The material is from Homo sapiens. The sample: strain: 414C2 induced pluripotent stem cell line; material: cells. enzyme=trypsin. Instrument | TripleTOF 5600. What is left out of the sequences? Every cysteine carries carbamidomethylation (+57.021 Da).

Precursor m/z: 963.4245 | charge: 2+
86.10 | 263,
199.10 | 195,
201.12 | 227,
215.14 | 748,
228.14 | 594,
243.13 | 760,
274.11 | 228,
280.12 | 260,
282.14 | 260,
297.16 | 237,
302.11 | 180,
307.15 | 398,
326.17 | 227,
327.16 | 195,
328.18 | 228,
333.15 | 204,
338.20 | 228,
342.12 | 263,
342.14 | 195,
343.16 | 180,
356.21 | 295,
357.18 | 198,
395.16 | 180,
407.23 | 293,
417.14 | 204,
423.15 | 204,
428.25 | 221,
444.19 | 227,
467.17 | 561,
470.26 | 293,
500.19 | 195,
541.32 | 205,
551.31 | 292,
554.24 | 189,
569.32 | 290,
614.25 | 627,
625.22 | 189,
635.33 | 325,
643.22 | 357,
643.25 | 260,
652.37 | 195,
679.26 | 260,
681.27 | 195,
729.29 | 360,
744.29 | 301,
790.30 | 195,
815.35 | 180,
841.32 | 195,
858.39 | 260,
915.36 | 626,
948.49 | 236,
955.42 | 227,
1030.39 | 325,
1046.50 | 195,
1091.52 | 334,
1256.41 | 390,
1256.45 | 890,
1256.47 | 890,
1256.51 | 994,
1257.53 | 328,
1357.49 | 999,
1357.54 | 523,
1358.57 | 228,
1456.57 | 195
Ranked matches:
1) ELLNVTPEDWDFCCK, probability 99%
Matched intensity: 34%; Cleavages seen: 9 of 14; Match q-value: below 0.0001; Source protein: 5'-nucleotidase domain-containing protein 1 (NT5DC1, Q5TFE4); Residues: 50-64; Order not fixed by the main ion series: E1-L3, P7-E8, W10-D11, C14-K15
Assigned peaks:
y2	307.15
y3	467.17
y4	614.25
y6	915.36
y7	1030.39
y9	1256.47
y10	1357.54
y10^2	679.26
y11	1456.57
b3	356.21
b4	470.26
b5	569.32
b5-18	551.31
b6-18	652.37
a2	215.14
int(DWD)	417.14
int(LNVT)	428.25
Imm-L/I	86.10